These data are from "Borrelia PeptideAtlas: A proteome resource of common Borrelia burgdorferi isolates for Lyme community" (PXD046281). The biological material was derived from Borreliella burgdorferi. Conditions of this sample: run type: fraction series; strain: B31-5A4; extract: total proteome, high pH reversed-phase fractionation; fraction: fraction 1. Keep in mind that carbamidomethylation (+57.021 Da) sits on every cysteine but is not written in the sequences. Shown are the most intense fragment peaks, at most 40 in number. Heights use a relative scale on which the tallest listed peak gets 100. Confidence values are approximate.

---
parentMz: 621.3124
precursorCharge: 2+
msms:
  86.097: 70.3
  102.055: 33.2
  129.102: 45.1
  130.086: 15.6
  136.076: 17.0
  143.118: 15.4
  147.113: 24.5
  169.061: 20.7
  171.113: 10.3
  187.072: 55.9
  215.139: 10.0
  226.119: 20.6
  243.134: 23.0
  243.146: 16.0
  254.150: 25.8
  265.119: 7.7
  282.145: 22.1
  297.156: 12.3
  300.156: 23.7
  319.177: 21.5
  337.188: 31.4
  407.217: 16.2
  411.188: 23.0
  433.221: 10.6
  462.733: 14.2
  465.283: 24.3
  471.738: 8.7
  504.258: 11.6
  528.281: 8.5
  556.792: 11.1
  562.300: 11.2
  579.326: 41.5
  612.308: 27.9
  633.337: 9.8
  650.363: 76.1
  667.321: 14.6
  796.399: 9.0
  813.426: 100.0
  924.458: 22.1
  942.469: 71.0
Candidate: (ac)-KEEIKFT(ph)PK
P(correct): 0.95
Mods: acetylation on the N-terminus and phosphorylation on T7
Elemental formula: C54H89N12O19P
Calculated mass: 1240.6105 Da
Explained intensity: 57%
Backbone bonds with an ion: 4 of 8
Neutral mass: 1240.610 Da
Residues whose order the peaks leave open: I4-P8
Annotated peaks: 147.113 is y1, 813.426 is y6, 407.217 is y6(2+), 942.469 is y7, 471.738 is y7(2+), 171.113 is b1, 300.156 is b2, 129.102 is y1-18, 130.086 is y1-17, 796.399 is y6-17, 924.458 is y7-18, 462.733 is y7-18(2+), 282.145 is b2-18, 411.188 is b3-18, 143.118 is a1, 612.308 is precursor-18(2+), 215.139 is internal EI-28, 243.134 is internal EI, 86.097 is L/I immonium, 102.055 is E immonium